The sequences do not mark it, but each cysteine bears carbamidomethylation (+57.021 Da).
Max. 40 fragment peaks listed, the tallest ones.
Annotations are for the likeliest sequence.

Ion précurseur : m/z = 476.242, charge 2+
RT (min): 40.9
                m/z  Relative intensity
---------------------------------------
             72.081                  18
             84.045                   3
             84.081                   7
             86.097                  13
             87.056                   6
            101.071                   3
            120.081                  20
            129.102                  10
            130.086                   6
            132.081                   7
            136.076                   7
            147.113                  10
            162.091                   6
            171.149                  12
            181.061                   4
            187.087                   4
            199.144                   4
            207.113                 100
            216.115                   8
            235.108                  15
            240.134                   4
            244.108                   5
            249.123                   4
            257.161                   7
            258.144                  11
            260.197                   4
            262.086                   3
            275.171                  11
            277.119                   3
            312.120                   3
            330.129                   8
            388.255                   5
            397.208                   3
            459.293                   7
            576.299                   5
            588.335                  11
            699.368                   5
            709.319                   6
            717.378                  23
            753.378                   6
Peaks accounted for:
147.113 → y1 +K
275.171 → y2 +Q
388.255 → y3 +I
459.293 → y4 +A
588.335 → y5 +E
717.378 → y6 +E
235.108 → b2 +SF
129.102 → y1-18
130.086 → y1-17
257.161 → y2-18
258.144 → y2-17
699.368 → y6-18
207.113 → a2
249.123 → int. FE-28
277.119 → int. FE
312.120 → int. EEA-18
330.129 → int. EEA
84.045 → Imm-E-18
84.081 → Imm-K-17
86.097 → Imm-L/I
101.071 → Imm-Q
120.081 → Imm-F
Candidate sequences: {"SFEEAIQK": "firm, 99%"}
PTMs: none
Calculated monoisotopic mass: 950.4709 Da
Intensity explained: 71%
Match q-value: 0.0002
From protein: Carbamoyl-phosphate synthase, large subunit (carB, D8DWH5)
Residues: 385-392

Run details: The sample under study is from Segatella baroniae B14. Sample conditions: strain: B14; material: cells; medium: M2-B. Protease used: trypsin. The spectra come from Q Exactive HF, and fragmentation was by HCD.